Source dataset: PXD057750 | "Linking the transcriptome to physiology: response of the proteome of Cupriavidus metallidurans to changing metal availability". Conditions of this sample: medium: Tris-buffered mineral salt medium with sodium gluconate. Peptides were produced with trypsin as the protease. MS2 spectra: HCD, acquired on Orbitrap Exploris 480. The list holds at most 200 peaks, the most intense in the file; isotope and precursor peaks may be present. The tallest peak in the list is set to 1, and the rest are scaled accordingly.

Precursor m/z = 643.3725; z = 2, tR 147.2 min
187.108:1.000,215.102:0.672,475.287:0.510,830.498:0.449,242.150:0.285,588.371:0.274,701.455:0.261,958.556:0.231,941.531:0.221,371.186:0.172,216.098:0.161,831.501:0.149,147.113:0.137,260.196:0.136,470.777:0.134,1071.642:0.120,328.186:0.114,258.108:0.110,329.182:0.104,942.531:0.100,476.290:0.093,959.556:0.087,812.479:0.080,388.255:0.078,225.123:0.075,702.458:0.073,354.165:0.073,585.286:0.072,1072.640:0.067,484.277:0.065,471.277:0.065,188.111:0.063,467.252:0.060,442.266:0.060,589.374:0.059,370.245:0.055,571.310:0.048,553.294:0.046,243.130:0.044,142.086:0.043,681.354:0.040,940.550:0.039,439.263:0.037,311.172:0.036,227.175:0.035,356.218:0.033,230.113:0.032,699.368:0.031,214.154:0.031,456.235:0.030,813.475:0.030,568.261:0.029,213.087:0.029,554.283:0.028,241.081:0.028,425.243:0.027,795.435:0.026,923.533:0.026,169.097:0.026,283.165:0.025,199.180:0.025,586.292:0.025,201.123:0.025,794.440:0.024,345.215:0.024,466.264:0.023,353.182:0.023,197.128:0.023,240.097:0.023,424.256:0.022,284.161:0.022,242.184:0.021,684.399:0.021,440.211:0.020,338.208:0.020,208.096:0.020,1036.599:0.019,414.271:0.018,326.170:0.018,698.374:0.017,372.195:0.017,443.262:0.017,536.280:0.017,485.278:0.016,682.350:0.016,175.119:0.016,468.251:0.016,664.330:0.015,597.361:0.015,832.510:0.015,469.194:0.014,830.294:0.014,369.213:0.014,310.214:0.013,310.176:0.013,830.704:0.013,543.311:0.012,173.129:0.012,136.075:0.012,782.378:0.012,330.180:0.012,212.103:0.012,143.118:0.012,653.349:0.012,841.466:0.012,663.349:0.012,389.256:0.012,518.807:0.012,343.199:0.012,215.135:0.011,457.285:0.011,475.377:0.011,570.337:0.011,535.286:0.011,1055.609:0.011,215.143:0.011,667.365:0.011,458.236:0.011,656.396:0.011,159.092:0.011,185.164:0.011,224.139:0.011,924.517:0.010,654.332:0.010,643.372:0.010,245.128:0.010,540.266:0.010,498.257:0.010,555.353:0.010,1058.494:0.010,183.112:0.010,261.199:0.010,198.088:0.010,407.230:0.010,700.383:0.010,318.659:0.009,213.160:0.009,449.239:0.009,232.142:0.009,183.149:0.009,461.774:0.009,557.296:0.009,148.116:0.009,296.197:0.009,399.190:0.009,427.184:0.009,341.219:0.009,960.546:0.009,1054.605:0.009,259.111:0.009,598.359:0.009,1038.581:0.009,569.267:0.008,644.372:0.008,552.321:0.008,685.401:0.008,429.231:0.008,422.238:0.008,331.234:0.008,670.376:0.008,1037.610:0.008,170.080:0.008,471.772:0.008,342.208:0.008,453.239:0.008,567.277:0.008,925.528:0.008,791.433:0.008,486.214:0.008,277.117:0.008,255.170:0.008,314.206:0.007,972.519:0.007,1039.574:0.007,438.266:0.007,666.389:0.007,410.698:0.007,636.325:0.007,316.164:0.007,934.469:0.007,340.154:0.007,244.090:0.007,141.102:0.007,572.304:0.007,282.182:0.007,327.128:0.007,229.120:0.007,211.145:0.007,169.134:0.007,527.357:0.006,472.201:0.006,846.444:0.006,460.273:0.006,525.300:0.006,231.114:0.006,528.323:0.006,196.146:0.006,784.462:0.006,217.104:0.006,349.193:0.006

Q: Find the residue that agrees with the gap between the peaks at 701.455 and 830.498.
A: A gap of 129.043 fits glutamate (E), residue mass 129.043.

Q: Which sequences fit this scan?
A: DVLQELISQIK
Est. probability: 0.99

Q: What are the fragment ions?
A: y1 147.113, y1 M+1 148.116, IS-CO internal 173.129, IS-H2O internal 183.112, VL-CO internal 185.164, a2 187.108, a2 M+1 188.111, SQ-H2O internal 198.088, LI-CO internal 199.180, IS internal 201.123, VL internal 213.160, LQ-CO internal 214.154, b2 215.102, SQ internal 216.098, SQ internal M+1 217.104, LI internal 227.175, QE-CO internal 230.113, QE-CO internal M+1 231.114, QE-H2O internal 240.097, LQ internal 242.150, y2-H2O 242.184, QE internal 258.108, QE internal M+1 259.111, y2 260.196, y2 M+1 261.199, LIS-H2O internal 296.197, b3-H2O 310.176, ISQ-H2O internal 311.172, LIS internal 314.206, b3 328.186, ISQ internal 329.182, ELI-H2O internal 338.208, VLQ internal 341.219, ELI internal 356.218, y3-H2O 370.245, y3 388.255, y3 M+1 389.256, LISQ internal 442.266, y8-H2O(2+) 470.777, y8-H2O(2+) M+1 471.277, y4 475.287, y4 M+1 476.290, LQEL internal 484.277, LQEL internal M+1 485.278, a5 557.296, b5-H2O 567.277, b5-NH3 568.261, b5-NH3 M+1 569.267, b5 585.286, b5 M+1 586.292, y5 588.371, y5 M+1 589.374, precursor(2+) 643.372, a6 670.376, b6 698.374, y6 701.455, y6 M+1 702.458, y7-H2O 812.479, y7-H2O M+1 813.475, y7 830.498, y7 M+1 831.501, y7 M+2 832.510, y8-H2O 940.550, y8-NH3 941.531, y8-NH3 M+1 942.531, y8 958.556, y8 M+1 959.556, y9-NH3 1054.605, y9-NH3 M+1 1055.609, y9 1071.642, y9 M+1 1072.640

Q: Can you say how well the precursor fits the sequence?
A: The calculated m/z equals 643.3717; accordingly, the error equals +1.2 ppm.

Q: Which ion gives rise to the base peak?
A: It is a2 at m/z 187.108: the first 2 residues (DV), charge 1+, minus CO.